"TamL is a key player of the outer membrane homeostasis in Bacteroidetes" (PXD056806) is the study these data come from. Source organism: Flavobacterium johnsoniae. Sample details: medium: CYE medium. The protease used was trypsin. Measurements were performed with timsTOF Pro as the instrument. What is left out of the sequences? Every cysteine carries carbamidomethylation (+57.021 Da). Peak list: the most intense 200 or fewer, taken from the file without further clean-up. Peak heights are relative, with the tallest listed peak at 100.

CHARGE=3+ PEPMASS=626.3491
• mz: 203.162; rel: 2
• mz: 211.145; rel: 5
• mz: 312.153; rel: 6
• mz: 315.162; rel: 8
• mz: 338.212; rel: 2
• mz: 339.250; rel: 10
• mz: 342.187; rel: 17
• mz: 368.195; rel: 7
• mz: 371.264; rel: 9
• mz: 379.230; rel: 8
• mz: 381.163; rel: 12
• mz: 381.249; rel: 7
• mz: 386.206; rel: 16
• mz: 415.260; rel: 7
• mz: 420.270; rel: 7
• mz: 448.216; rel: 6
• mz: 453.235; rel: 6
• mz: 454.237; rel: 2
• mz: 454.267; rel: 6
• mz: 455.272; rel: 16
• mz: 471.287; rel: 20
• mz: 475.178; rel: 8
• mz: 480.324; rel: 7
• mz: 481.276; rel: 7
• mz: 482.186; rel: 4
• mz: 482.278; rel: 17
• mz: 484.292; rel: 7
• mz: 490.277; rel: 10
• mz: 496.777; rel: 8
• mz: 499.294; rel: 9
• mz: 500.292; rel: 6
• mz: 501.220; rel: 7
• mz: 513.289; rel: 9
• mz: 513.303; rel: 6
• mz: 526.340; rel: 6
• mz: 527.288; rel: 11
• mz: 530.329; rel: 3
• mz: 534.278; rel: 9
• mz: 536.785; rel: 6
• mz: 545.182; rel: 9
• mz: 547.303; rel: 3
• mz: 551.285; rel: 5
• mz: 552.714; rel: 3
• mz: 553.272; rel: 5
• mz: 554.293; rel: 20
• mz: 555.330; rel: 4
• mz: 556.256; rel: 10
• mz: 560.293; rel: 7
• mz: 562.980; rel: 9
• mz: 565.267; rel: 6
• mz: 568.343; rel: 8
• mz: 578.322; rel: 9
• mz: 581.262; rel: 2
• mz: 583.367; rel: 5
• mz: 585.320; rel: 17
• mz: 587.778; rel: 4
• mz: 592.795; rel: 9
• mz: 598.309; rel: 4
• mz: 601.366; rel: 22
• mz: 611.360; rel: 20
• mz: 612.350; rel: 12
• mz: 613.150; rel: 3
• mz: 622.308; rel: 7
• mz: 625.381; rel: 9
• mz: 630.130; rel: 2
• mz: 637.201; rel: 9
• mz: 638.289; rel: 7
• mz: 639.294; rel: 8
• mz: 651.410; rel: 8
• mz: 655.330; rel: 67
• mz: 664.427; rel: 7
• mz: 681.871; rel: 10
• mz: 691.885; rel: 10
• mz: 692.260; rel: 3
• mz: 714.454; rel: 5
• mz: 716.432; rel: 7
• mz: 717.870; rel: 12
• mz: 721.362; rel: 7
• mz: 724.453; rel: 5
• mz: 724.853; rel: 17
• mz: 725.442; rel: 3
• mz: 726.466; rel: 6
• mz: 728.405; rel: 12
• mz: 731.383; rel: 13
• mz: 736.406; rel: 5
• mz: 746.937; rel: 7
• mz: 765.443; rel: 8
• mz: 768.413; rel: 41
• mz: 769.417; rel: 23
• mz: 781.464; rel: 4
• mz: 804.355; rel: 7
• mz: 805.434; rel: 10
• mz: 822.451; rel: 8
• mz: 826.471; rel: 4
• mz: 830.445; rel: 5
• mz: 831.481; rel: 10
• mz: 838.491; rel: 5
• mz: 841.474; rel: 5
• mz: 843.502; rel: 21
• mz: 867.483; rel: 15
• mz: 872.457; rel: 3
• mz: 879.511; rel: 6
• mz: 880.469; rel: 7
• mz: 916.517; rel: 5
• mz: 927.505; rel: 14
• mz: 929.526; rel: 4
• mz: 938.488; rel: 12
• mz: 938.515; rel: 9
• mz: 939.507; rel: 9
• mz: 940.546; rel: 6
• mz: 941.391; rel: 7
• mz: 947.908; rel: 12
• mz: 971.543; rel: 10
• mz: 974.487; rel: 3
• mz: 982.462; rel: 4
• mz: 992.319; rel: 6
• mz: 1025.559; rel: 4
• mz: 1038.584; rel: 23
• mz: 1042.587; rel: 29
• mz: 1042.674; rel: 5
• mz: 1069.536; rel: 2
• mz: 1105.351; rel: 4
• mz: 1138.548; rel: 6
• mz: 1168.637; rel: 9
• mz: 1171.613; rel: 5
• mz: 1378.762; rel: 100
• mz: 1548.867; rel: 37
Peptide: AGSLGLPLMVAVIGGQTHR, 99%
Modified residues: none | Molecular formula: C82H141N25O23S | Calculated monoisotopic mass: 1876.0353 Da | Precursor mass error: -5.2 ppm
Annotation:
598.309: y5
655.330: y6
768.413: y7
867.483: y8
938.515: y9
1168.637: y11
1378.762: y13
1548.867: y15
831.481: y16++
386.206: b5
499.294: b6
638.289: y6-NH3
368.195: b5-H2O
481.276: b6-H2O
578.322: b7-H2O
822.451: b9-H2O
342.187: internal PLM
381.249: internal LGLP
455.272: internal LPLM
611.360: internal PLMVAV
769.417: y7 isotope